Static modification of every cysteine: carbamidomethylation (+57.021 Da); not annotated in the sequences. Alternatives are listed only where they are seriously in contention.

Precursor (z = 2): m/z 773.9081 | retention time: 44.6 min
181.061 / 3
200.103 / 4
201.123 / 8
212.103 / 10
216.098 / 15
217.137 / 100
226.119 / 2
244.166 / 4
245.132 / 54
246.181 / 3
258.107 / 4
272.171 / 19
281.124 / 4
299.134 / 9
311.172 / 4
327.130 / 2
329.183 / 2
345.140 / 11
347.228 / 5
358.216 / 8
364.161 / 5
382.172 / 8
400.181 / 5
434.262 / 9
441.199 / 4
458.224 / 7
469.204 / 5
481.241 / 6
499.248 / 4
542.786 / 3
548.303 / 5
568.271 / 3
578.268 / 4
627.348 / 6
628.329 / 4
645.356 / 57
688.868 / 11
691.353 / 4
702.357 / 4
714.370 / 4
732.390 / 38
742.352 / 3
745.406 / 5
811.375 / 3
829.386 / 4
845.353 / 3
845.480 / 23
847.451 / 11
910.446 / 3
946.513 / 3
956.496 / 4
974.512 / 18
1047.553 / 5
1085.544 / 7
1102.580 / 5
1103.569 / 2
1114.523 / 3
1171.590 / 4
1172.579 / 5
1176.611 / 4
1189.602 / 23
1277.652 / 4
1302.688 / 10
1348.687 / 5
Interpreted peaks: 246.181 (y2), 347.228 (y3), 434.262 (y4), 548.303 (y5), 645.356 (y6), 732.390 (y7), 845.480 (y8), 974.512 (y9), 1102.580 (y10), 1189.602 (y11), 1302.688 (y12), 245.132 (b2), 358.216 (b3), 702.357 (b6), 627.348 (y6-H2O), 628.329 (y6-NH3), 714.370 (y7-H2O), 956.496 (y9-H2O), 1085.544 (y10-NH3), 542.786 (y10-H2O 2+), 1171.590 (y11-H2O), 1172.579 (y11-NH3), 217.137 (a2), 201.123 (int(IS)), 212.103 (int(PN)), 216.098 (int(SQ)), 258.107 (int(QE)), 281.124 (int(SPN-H2O)), 299.134 (int(SPN)), 311.172 (int(ISQ-H2O)), 327.130 (int(SQE-H2O)), 329.183 (int(ISQ)), 345.140 (int(SQE)), 400.181 (int(PNST)), 458.224 (int(ISQE)), 499.248 (int(PNSTV))
Top candidate: MIISQELSPNSTVK
Conf.: confident
Modifications: none; Chemical formula: C66H115N17O23S; Matched intensity: 77%; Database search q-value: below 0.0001; Protein match: ATP-dependent Clp protease subunit, heat shock protein 100 (HSP100) (LMXM_08_29_1270, E9ALU6); Location: 833-846; Neutral mass: 1545.802 Da

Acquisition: The sample was sourced from Leishmania mexicana MHOM/GT/2001/U1103. The study asks how loss of the axonemal protein CFAP44 changes the protein composition of the Leishmania mexicana flagellar axoneme. Flagellar skeletons were purified from CFAP44 knockout promastigotes and the parental Cas9 T7 line and compared by label-free quantitative proteomics. Proteolysis: trypsin. The mass spectrometer used was Q Exactive, with HCD as the fragmentation method.